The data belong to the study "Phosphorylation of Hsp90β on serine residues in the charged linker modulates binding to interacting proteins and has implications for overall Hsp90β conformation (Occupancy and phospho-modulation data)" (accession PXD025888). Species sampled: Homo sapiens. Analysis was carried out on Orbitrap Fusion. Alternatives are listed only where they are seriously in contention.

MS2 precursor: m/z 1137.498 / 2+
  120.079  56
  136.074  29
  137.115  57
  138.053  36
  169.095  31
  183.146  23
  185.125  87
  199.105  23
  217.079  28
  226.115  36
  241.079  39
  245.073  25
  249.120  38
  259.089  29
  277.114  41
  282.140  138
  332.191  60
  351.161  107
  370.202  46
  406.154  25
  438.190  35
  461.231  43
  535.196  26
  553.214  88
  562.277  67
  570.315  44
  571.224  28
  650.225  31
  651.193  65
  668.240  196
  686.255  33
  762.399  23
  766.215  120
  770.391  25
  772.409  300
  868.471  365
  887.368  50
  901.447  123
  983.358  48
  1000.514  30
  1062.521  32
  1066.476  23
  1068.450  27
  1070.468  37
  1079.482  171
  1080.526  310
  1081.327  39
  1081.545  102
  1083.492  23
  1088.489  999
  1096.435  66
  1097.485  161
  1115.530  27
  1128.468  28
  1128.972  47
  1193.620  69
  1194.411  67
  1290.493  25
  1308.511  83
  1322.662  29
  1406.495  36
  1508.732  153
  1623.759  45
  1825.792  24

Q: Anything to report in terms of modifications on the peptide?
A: Yes; a heavy SILAC label on R1, phosphorylation on S3 and a heavy SILAC label on R19.

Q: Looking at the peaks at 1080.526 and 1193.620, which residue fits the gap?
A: The gap is 113.094, which matches leucine or isoleucine (L/I), residue mass 113.084.

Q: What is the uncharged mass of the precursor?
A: In daltons, 2272.981, from (m/z − 1.00728) × 2.

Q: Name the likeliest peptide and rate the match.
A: R(+10)DS(ph)SDDWEIPDGQITVGQR(+10) (prob. 0.90); R(+10)DSS(ph)DDWEIPDGQITVGQR(+10) (prob. 0.10)

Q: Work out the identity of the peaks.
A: 185.125 y1 | 282.140 b2 | 351.161 b3-H3PO4 | 370.202 y3 | 438.190 b4-H3PO4 | 553.214 b5-H3PO4 | 570.315 y5 | 651.193 b5 | 668.240 b6-H3PO4 | 766.215 b6 | 868.471 y8 | 983.358 b8-H3PO4 | 1062.521 y10-H2O | 1080.526 y10 | 1081.327 b8 | 1081.545 y10 isotope | 1088.489 precursor-H3PO4++ | 1096.435 b9-H3PO4 | 1128.468 precursor-H2O++ | 1128.972 precursor-NH3++ | 1193.620 y11 | 1194.411 b9 | 1308.511 b11-H3PO4 | 1322.662 y12 | 1406.495 b11 | 1508.732 y13 | 1623.759 y14 | 1825.792 y16

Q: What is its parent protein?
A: Serine/threonine-protein kinase B-raf (BRAF, P15056), residues 444 to 462.

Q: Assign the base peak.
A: m/z 1088.489 is identified as precursor-H3PO4++, representing the whole peptide after loss of phosphoric acid.

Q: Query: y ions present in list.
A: y1, y3, y5, y8, y10, y11, y12, y13, y14 and y16.